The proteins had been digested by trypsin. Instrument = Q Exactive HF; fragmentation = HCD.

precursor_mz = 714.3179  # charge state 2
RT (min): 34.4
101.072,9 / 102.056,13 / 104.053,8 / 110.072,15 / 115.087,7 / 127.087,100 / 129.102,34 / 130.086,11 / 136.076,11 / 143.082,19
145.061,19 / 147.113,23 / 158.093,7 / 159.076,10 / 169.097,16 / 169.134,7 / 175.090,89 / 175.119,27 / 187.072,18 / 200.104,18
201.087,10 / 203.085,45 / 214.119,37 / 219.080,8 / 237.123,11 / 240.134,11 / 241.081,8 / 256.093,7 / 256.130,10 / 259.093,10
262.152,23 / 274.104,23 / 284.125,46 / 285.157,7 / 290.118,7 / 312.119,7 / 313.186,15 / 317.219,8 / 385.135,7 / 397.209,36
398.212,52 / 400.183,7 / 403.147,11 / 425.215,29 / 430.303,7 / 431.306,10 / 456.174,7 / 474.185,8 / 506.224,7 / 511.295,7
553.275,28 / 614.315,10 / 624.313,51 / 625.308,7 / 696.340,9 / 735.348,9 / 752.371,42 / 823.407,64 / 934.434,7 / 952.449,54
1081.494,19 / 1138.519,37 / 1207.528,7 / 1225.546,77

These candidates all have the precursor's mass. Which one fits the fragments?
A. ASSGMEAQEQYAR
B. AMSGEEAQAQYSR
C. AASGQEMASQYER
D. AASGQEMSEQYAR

Option B.

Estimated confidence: 99%
Identified fragments: 175.09 (a2), 1225.55 (y11), 823.41 (y7), 952.45 (y8), 624.31 (y5), 203.09 (b2), 752.37 (y6), 1138.52 (y10), 425.22 (y3), 553.28 (y4), 175.12 (y1), 262.15 (y2), 274.10 (internal-SGE), 1081.49 (y9), 145.06 (internal-SG), 200.10 (internal-AQ), 187.07 (internal-GE), 102.06 (imm. E), 136.08 (imm. Y), 403.15 (internal-SGEE), 201.09 (internal-EA), 259.09 (internal-EE), 159.08 (internal-GE-CO), 735.35 (y6-NH3), 101.07 (imm. Q), 104.05 (imm. M), 219.08 (internal-MS), 241.08 (internal-EE-H2O), 1207.53 (y11-H2O), 290.12 (b3), 934.43 (y8-H2O), 400.18 (internal-EAQA), 256.09 (internal-SGE-H2O), 158.09 (y1-NH3)